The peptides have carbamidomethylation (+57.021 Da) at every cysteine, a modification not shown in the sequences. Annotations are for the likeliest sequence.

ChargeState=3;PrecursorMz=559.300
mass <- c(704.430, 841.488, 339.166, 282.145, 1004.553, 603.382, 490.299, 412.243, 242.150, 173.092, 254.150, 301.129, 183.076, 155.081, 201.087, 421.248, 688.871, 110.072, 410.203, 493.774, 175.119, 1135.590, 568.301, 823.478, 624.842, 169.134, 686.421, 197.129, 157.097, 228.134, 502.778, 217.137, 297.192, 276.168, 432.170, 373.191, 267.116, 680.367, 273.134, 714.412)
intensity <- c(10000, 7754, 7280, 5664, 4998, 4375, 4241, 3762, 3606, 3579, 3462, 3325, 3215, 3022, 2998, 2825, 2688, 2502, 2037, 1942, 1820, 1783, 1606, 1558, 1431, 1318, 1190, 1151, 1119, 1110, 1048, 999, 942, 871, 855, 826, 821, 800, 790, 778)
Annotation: 175.119 (y1 +R), 276.168 (y2 +T), 490.299 (y4 +TL), 603.382 (y5 +I), 704.430 (y6 +T), 841.488 (y7 +H), 421.248 (y7^2+), 1004.553 (y8 +Y), 502.778 (y8^2+), 1135.590 (y9 +M), 568.301 (y9^2+), 624.842 (y10^2+ +L), 688.871 (y12^2+ +GA), 201.087 (b2 +EA), 686.421 (y6-H2O), 823.478 (y7-H2O), 412.243 (y7-H2O^2+), 493.774 (y8-H2O^2+), 183.076 (b2-H2O), 282.145 (b3-H2O), 339.166 (b4-H2O), 410.203 (b5-H2O), 173.092 (a2), 157.097 (internal VG), 228.134 (internal AVG), 242.150 (internal GAL), 273.134 (internal YH-CO), 301.129 (internal YH), 373.191 (internal GALM), 432.170 (internal MYH), 110.072 (immonium H)
Hits:
1. EAVGALMYHTITLTR	99%
Elemental formula: C74H122N20O22S; Share of listed intensity explained: 87%; Bonds covered: 11 of 14; Order not fixed by the main ion series: E1-A2, G4-A5, T12-L13

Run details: The sample analysed here came from Homo sapiens. Ion dissociation was performed by HCD.